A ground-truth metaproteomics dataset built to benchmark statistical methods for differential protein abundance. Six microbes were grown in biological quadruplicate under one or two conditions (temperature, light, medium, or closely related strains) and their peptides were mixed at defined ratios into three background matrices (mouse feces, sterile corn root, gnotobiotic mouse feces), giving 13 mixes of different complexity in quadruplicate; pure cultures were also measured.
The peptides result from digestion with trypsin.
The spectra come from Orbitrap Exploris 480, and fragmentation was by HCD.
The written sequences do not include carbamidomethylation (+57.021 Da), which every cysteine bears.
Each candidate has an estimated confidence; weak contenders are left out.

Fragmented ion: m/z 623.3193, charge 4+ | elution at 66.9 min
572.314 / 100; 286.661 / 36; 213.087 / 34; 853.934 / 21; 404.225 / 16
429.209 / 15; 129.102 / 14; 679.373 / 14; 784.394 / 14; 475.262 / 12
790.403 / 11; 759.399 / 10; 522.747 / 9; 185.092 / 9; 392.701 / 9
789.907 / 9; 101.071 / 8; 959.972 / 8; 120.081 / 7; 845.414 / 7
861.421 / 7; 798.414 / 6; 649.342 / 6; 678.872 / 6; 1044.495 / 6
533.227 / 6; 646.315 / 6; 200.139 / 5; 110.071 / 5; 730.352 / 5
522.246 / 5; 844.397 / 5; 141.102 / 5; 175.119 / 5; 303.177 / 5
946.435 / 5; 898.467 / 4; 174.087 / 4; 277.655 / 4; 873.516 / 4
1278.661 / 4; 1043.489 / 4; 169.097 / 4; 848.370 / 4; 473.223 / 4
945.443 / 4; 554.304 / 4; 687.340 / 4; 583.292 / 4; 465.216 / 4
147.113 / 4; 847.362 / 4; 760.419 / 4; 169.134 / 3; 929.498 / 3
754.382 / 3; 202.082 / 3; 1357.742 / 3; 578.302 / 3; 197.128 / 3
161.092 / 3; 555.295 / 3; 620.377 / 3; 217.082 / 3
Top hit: AKNDPGFNTLAIHAGAQPDPATGAR
How sure: 99%
Calculated mass: 2489.2411 Da
Intensity explained: 68%
Cleavages seen: 14 of 24
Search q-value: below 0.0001
Precursor neutral mass: 2489.248 Da
Residues whose order the peaks leave open: A1-K2, N3-D4, P5-F7, L10-G15, G23-A24
Annotation:
572.314 / 100 = y6; 286.661 / 36 = y6++; 213.087 / 34 = int. DP; 853.934 / 21 = b17++; 404.225 / 16 = y4
429.209 / 15 = b4; 129.102 / 14 = unknown; 679.373 / 14 = unknown; 784.394 / 14 = y8; 475.262 / 12 = y5
790.403 / 11 = b16++ M+1; 759.399 / 10 = unknown; 522.747 / 9 = unknown; 185.092 / 9 = int. DP-CO; 392.701 / 9 = y8++
789.907 / 9 = b16++; 101.071 / 8 = Imm-Q; 959.972 / 8 = b19++; 120.081 / 7 = Imm-F; 845.414 / 7 = b17-NH3++
861.421 / 7 = unknown; 798.414 / 6 = unknown; 649.342 / 6 = unknown; 678.872 / 6 = unknown; 1044.495 / 6 = unknown
533.227 / 6 = unknown; 646.315 / 6 = unknown; 200.139 / 5 = b2; 110.071 / 5 = Imm-H; 730.352 / 5 = b7
522.246 / 5 = unknown; 844.397 / 5 = b8; 141.102 / 5 = int. PA-CO; 175.119 / 5 = y1; 303.177 / 5 = y3
946.435 / 5 = unknown; 898.467 / 4 = unknown; 174.087 / 4 = unknown; 277.655 / 4 = y6-H2O++; 873.516 / 4 = unknown
1278.661 / 4 = unknown; 1043.489 / 4 = unknown; 169.097 / 4 = int. PA; 848.370 / 4 = unknown; 473.223 / 4 = b9++
945.443 / 4 = b9; 554.304 / 4 = y6-H2O; 687.340 / 4 = y7; 583.292 / 4 = unknown; 465.216 / 4 = unknown
147.113 / 4 = unknown; 847.362 / 4 = unknown; 760.419 / 4 = unknown; 169.134 / 3 = unknown; 929.498 / 3 = unknown
754.382 / 3 = b15++; 202.082 / 3 = unknown; 1357.742 / 3 = unknown; 578.302 / 3 = unknown; 197.128 / 3 = unknown
161.092 / 3 = unknown; 555.295 / 3 = unknown; 620.377 / 3 = unknown; 217.082 / 3 = unknown
Further peaks fit a co-eluting peptide: SETGIIIGEDGR, charge 2, m/z 623.82; its peaks: b2 217.08, y5 533.23, y6 646.32, y7 759.40, y9 929.50